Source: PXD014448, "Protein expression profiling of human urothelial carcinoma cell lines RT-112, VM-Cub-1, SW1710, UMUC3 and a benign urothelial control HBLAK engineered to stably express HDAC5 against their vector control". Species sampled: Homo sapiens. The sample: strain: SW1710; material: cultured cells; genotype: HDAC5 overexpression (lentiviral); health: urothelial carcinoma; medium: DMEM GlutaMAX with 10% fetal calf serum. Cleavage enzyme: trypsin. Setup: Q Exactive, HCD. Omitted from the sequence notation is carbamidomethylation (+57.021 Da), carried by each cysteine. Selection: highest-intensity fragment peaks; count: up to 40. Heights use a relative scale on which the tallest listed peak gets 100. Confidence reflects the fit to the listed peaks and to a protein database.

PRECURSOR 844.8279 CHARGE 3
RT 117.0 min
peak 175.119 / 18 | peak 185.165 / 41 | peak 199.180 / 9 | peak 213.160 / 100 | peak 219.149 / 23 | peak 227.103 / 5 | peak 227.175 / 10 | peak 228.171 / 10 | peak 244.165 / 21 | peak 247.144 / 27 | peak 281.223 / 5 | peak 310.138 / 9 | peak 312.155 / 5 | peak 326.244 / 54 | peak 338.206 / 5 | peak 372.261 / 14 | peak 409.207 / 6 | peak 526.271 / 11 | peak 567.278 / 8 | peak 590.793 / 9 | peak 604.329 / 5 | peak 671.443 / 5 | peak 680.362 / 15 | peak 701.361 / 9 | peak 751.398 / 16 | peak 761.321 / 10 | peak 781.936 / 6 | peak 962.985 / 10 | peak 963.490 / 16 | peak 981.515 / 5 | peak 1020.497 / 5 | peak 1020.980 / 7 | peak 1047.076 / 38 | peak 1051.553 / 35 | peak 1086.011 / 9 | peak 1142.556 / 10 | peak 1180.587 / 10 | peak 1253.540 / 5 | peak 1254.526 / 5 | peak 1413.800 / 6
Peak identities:
ion	m/z
a2	185.165
int. LL-CO	199.180
b2	213.160
int. LL	227.175
int. VK	228.171
y2	244.165
int. PPD	310.138
int. PDV	312.155
b3	326.244
y3	372.261
int. PPDV	409.207
int. PPDVSA	567.278
y6	671.443
y20(2+)	1047.076
y13	1413.800
Putative IDs: {"VLLLPPDVSALATQAEIESIVKPK as its M+1 isotope": 0.90}
Mods: none | Monoisotopic mass: 2530.4622 Da | Matched intensity: 54% | Backbone bonds with an ion: 7 of 23